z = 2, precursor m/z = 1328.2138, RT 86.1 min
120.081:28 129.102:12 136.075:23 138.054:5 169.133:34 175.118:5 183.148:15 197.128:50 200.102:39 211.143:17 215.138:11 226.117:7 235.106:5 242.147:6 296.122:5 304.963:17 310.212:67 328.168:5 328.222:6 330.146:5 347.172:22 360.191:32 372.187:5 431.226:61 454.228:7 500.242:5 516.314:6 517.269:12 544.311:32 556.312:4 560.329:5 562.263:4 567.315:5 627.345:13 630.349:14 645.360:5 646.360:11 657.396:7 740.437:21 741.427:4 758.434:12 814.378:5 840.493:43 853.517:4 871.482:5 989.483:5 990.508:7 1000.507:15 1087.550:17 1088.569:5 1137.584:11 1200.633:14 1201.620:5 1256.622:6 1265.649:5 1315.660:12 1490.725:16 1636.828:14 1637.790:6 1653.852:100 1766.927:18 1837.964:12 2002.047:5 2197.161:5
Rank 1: LTLMPVYALPQLDLSC(cam)PLLQQNK (prob. 99%)
Modifications: carbamidomethylation on C16
Monoisotopic mass: 2654.4176 Da
Error: -1.7 ppm
Matched intensity: 65%
Bond coverage: 14 of 22
Taxon: Mus musculus
Observed mass: 2654.413 Da
Peak assignments:
120.081 28 unknown
129.102 12 y1-H2O
136.075 23 Imm-Y
138.054 5 unknown
169.133 34 unknown
175.118 5 unknown
183.148 15 internal LP-CO
197.128 50 b2-H2O
200.102 39 unknown
211.143 17 internal LP
215.138 11 b2
226.117 7 internal PQ
235.106 5 internal YA
242.147 6 internal QL
296.122 5 unknown
304.963 17 unknown
310.212 67 b3-H2O
328.168 5 internal MPV
328.222 6 b3
330.146 5 unknown
347.172 22 unknown
360.191 32 internal PVY
372.187 5 y3-NH3
431.226 61 internal PVYA
454.228 7 internal PQLD
500.242 5 y4-NH3
516.314 6 unknown
517.269 12 y4
544.311 32 internal PVYAL
556.312 4 b5
560.329 5 unknown
562.263 4 unknown
567.315 5 unknown
627.345 13 unknown
630.349 14 y5
645.360 5 unknown
646.360 11 unknown
657.396 7 unknown
740.437 21 unknown
741.427 4 unknown
758.434 12 unknown
814.378 5 unknown
840.493 43 y7
853.517 4 unknown
871.482 5 unknown
989.483 5 unknown
990.508 7 unknown
1000.507 15 y8
1087.550 17 y9
1088.569 5 unknown
1137.584 11 unknown
1200.633 14 y10
1201.620 5 unknown
1256.622 6 unknown
1265.649 5 unknown
1315.660 12 y11
1490.725 16 unknown
1636.828 14 y14-NH3
1637.790 6 unknown
1653.852 100 y14
1766.927 18 y15
1837.964 12 y16
2002.047 5 unknown
2197.161 5 y19

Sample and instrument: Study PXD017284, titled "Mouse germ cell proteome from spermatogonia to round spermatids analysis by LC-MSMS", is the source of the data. The sample material stems from Mus musculus. Conditions of this sample: material: male germ cells; fraction: fraction 5. Protein digestion was performed with trypsin. Measured on Q Exactive HF (HCD).